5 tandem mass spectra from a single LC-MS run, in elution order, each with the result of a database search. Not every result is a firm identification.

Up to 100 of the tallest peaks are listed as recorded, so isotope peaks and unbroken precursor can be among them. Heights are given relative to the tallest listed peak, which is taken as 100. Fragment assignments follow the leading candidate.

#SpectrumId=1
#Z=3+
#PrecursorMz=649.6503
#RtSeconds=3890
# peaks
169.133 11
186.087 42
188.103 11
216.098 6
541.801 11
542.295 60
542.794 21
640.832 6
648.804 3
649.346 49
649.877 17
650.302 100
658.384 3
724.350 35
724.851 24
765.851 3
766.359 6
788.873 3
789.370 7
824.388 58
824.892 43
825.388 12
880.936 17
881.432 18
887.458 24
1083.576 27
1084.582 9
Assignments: 724.350 = y12 2+; 788.873 = y13 2+; 824.388 = y14 2+; 880.936 = y15 2+; 186.087 = b2; 724.851 = y12 2+ M+1; 789.370 = y13 2+ M+1; 824.892 = y14 2+ M+1; 825.388 = y14 2+ M+2; 881.432 = y15 2+ M+1
Candidate: ANIAEPRGEFEEDGQKR at M+1
Chance of being right: 0.90
Formula: C81H128N26O30
From protein: Peptidase (ydcP, Q88H64)
Organism: Pseudomonas putida
Stretches of unproven order: A1-N2, P6-R17

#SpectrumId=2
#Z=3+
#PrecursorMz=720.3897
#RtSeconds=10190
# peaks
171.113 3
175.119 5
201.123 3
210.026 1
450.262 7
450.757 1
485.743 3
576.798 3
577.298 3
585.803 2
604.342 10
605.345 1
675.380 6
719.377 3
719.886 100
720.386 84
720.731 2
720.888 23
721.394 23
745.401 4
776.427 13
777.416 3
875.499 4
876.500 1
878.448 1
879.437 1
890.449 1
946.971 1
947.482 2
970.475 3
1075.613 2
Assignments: 175.119 = y1; 604.342 = y6; 675.380 = y7; 776.427 = y8; 875.499 = y9; 1075.613 = y11; 970.475 = b9; 485.743 = b9 2+; 585.803 = b11 2+; 576.798 = b11-H2O 2+; 201.123 = internal IS; 577.298 = b11-H2O 2+ M+1; 605.345 = y6 M+1; 876.500 = y9 M+1
Candidate: VMTRGPQEAISLVTAGSTLAR at M+1
Chance of being right: 0.90
Formula: C91H160N28O30S
From protein: Enoyl-CoA hydratase/isomerase family protein (PP_1845, Q88LT2)
Organism: Pseudomonas putida
Stretches of unproven order: V1-A9, G16-A20

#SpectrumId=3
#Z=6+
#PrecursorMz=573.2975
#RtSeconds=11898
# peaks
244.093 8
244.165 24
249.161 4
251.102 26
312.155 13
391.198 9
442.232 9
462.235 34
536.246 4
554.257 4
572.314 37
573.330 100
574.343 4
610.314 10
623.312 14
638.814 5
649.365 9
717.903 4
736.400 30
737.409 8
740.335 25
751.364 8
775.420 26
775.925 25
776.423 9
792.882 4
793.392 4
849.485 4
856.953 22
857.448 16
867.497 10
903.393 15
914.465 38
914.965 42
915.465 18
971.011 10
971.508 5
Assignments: 244.165 = y2; 717.903 = y12 2+; 775.420 = y13 2+; 856.953 = y14 2+; 914.465 = y15 2+; 971.011 = y16 2+; 391.198 = b3; 462.235 = b4; 249.161 = a2; 775.925 = y13 2+ M+1; 776.423 = y13 2+ M+2; 857.448 = y14 2+ M+1; 914.965 = y15 2+ M+1; 915.465 = y15 2+ M+2; 971.508 = y16 2+ M+1
Candidate: LYNAIQYGIDGNGLIDYDEVERLAVEHKPK at M+2
Chance of being right: 0.60
Competing matches: LYNAVQYGIDANGLIDYDEVERLAVEHKPK at M+2 [0.20]; LYNAIQYGIDGN(deam)GLIDYDEVERLAVEHKPK at M+1 [0.05]

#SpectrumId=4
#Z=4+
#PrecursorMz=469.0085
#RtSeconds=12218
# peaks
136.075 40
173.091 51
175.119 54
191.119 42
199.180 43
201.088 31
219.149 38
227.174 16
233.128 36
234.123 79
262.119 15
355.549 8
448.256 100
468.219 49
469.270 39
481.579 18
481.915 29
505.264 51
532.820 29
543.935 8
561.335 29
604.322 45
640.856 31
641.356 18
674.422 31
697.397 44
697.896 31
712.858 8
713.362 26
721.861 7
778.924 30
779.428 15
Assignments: 175.119 = y1; 532.820 = y8 2+; 355.549 = y8 3+; 640.856 = y10 2+; 697.397 = y11 2+; 778.924 = y12 2+; 191.119 = a2; 136.075 = imm. Y; 641.356 = y10 2+ M+1; 697.896 = y11 2+ M+1; 779.428 = y12 2+ M+1
Candidate: AFPYLTDLRQELHLR at M+1
Chance of being right: 0.90
Formula: C86H134N24O23
From protein: 5-aminopentanamidase (davA, Q88QV2)
Organism: Pseudomonas putida
Stretches of unproven order: A1-P3, T6-D7, L8-L14

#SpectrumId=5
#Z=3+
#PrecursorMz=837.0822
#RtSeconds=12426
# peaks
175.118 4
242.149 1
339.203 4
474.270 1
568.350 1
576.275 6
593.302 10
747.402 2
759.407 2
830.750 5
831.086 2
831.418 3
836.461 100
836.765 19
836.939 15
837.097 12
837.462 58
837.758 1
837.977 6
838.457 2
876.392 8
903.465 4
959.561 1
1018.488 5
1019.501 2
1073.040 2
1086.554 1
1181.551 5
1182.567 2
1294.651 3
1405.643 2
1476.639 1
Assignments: 175.118 = y1; 474.270 = y4; 759.407 = y6; 903.465 = y8; 1018.488 = y9; 1181.551 = y10; 1294.651 = y11; 876.392 = b7; 1405.643 = y12-NH3; 830.750 = p-H2O 3+; 242.149 = internal LQ; 339.203 = internal PLQ; 831.086 = p-H2O 3+ M+1; 831.418 = p-H2O 3+ M+2
Candidate: QNRNESFPLQLYDGSWVLADR at M+1
Chance of being right: 0.90
Formula: C111H166N32O35
From protein: Response regulator receiver protein (PP_3484, Q88H77)
Organism: Pseudomonas putida
Stretches of unproven order: Q1-F7, P8-Q10, G14-S15, W16-V17, L18-D20

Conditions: Taxonomy: Pseudomonas putida KT2440. Sample conditions: strain: PaW85 (KT2440 isogenic); material: whole cells; genotype: wild type; medium: M9 glucose + casamino acids; time: mid-log phase. Proteolysis was carried out with trypsin. Instrument of acquisition: LTQ Orbitrap XL.